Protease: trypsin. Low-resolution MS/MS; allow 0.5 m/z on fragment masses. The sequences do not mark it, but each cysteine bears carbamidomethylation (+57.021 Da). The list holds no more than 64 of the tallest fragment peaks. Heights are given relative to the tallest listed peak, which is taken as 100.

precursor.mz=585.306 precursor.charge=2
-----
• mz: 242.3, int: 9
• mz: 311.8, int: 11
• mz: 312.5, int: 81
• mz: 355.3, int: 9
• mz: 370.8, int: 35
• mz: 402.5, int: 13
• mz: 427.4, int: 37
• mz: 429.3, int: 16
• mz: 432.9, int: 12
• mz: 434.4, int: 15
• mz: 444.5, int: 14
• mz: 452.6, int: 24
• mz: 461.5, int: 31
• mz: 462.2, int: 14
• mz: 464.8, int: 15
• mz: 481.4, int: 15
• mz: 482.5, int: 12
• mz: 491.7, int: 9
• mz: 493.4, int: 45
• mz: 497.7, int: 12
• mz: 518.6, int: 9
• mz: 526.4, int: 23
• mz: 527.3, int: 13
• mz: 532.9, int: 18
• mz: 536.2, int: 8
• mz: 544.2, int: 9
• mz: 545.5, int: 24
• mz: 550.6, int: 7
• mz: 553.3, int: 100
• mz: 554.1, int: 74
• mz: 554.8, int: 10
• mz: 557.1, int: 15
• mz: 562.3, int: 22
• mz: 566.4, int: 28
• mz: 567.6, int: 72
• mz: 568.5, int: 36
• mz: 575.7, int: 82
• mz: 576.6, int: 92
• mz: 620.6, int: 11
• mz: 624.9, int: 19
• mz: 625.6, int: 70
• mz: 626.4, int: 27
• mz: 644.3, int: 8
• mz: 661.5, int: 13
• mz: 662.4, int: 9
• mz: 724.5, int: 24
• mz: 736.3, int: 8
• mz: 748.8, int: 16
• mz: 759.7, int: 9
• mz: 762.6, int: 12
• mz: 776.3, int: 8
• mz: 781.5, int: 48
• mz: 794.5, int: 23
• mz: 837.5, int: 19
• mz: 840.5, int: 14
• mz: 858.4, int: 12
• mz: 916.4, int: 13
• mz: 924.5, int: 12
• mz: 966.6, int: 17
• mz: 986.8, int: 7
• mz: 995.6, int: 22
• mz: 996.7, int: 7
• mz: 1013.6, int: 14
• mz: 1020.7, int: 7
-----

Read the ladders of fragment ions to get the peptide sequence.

Given a precursor m/z of 585.306 and a charge of 2+, the neutral mass equals 1168.597 Da.

y series, read from the C-terminus, starting from water plus a proton (19.018):
y2 312.5: +293.5 = tentatively H + R, order unknown
y3 427.4: +114.9 = D
y4 526.4: +99.0 = V
y5 625.6: +99.2 = V
y6 724.5: +98.9 = V
y7 781.5: +57.0 = G
MH+ exceeds the last y ion by 388.1, corresponding to a gap (residues unknown)

We read the b series from the N-terminus, starting from a proton (1.007):
b? 242.3: +241.3 = tentatively K/Q + L/I, order unknown
b? 545.5: +303.2 = tentatively F + R, or M(+15.99) + R, order unknown
b? 644.3: +98.8 = V
b? 858.4: +214.1 = tentatively D + V, or L/I + T, order unknown
b? 995.6: +137.2 = H
Going from the last b ion to the whole peptide (MH+ minus water): 156.0 = R

The complement of y 781.5 lies 146.8 from b 242.3: a gap consistent with F, or M(+15.99)

Partial sequence: [241.3][146.8]GVVVDHR.

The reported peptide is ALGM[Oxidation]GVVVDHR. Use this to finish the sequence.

ALG accounts for the 241.3 gap (calc. 241.143).
M[Oxidation] accounts for the 146.8 gap (calc. 147.035).
The whole peptide comes to 1168.602 Da, against 1168.597 measured.

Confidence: almost certain
Assigned peaks: 242.3: b3 | 312.5: y2 | 427.4: y3 | 464.8: y8^2+ | 493.4: y9^2+ | 526.4: y4 | 545.5: b6 | 576.6: parent-H2O^2+ | 625.6: y5 | 644.3: b7 | 724.5: y6 | 781.5: y7 | 840.5: b9-H2O | 858.4: b9 | 995.6: b10 | 996.7: b10 iso1